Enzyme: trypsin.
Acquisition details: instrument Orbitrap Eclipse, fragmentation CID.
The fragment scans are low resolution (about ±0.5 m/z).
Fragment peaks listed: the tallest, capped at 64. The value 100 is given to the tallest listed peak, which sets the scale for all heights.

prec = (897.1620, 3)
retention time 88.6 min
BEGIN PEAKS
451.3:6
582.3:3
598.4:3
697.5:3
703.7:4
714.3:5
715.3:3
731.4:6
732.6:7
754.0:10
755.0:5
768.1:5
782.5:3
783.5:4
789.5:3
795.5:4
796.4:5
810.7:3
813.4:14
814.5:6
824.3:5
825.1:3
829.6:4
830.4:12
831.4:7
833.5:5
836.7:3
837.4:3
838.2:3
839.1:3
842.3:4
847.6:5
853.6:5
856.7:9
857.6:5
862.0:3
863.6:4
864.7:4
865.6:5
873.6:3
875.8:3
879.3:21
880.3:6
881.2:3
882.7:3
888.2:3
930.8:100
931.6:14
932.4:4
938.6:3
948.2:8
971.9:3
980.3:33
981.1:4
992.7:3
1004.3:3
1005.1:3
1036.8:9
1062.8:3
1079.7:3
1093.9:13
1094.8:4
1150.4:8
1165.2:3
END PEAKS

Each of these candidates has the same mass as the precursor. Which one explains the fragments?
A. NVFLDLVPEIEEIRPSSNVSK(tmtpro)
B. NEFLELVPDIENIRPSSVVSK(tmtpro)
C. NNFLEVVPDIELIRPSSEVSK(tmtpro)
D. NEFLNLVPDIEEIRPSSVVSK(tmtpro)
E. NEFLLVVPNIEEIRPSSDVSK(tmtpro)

D fits best.

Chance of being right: 99%
Fragment annotation: y1 451.3; b6 731.4; b7-NH3 813.4; b7-NH3 iso1 814.5; b7 830.4; b7 iso1 831.4; y14^2 930.8; y15^2 980.3; y16^2 1036.8; y17^2 1093.9; y18^2 1150.4